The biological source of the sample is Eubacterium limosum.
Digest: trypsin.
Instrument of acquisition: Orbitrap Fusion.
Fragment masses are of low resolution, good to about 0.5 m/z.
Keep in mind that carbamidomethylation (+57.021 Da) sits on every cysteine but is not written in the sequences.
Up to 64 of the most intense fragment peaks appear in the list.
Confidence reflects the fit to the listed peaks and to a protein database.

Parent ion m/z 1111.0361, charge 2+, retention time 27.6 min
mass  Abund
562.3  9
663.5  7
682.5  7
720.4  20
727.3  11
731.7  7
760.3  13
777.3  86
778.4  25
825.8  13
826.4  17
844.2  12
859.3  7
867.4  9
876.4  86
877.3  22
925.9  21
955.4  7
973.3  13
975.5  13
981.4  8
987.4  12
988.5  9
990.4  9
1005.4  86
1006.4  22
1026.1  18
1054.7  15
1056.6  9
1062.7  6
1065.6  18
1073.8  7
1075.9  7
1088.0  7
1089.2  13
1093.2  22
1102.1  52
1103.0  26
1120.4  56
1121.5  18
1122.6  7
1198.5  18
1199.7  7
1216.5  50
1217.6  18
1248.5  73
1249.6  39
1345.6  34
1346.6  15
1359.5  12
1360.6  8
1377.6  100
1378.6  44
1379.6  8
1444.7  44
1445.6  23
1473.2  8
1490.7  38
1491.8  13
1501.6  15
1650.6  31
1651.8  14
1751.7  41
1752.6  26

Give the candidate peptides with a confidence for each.
LGAEVTCIEKDEVGGTCLNR
Confidence: 99%

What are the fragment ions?
y12+: 1377.6
y7+: 777.3
y8+: 876.4
y9+: 1005.4
y11+: 1248.5
y10+: 1120.4
parent-H2O++: 1102.1
b11+: 1216.5
b13+: 1444.7
y12+ M+1: 1378.6
y15+: 1751.7
y11+ M+1: 1249.6
y13+: 1490.7
b12+: 1345.6
y14+: 1650.6
y15+ M+1: 1752.6
y7+ M+1: 778.4
b13+ M+1: 1445.6
y8+ M+1: 877.3
y9+ M+1: 1006.4
y16++: 925.9
y6+: 720.4
b11-H2O+: 1198.5
b11+ M+1: 1217.6
y18++: 1026.1
y10+ M+1: 1121.5
b8-H2O+: 826.4
b14+: 1501.6
y19++: 1054.7
b12+ M+1: 1346.6
y14+ M+1: 1651.8
y14++: 825.8
y13+ M+1: 1491.8
y7-NH3+: 760.3
b9+: 973.3
y12-H2O+: 1359.5
y9-H2O+: 987.4
y4+: 562.3
y15-H2O++: 867.4
y17++: 990.4
y9-H2O+ M+1: 988.5
y17-H2O++: 981.4
b11-H2O+ M+1: 1199.7
y8-NH3+: 859.3
y5+: 663.5
b9-H2O+: 955.4

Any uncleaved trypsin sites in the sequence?
Total missed: 1 (after K10).

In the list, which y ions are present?
y4, y5, y6, y7, y8, y9, y10, y11, y12, y13, y14, y15, y16, y17, y18 and y19.

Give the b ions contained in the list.
b9, b11, b12, b13 and b14.

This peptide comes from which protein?
Dihydrolipoyl dehydrogenase (lpd, A0A6N2YYR4), residues 22 to 41 (not unique: other genes encoding it, 1).